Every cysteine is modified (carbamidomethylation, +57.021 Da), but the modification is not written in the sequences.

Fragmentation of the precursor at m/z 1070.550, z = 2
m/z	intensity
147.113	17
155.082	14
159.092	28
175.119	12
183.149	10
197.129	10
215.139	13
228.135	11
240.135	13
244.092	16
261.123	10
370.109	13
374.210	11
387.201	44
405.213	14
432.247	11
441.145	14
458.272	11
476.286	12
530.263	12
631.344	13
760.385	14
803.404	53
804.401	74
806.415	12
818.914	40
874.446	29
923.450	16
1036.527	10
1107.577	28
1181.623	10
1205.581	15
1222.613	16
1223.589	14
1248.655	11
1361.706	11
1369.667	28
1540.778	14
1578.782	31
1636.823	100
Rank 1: LGVSFPGLFDALYEAQDLGK 0.99
Calculated mass: 2139.0888 Da
Intensity explained: 36%
Protein: Aminopeptidase NAALADL1 (NEMVEDRAFT_v1g204601, A7RZU2)
Residues: 633-652
Termini: one end was not made by the enzyme
What each peak is: 1636.82 y15 | 818.91 y15²⁺ | 1107.58 y10 | 1369.67 y12 | 147.11 y1 | 923.45 y8 | 1205.58 y11-NH3 | 760.39 y7 | 631.34 y6 | 530.26 internal PGLFD | 432.25 y4 | 1036.53 y9

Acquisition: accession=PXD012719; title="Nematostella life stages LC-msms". Taxon: Nematostella vectensis. Enzyme: trypsin. Mass spectrometer Q Exactive, fragmentation HCD.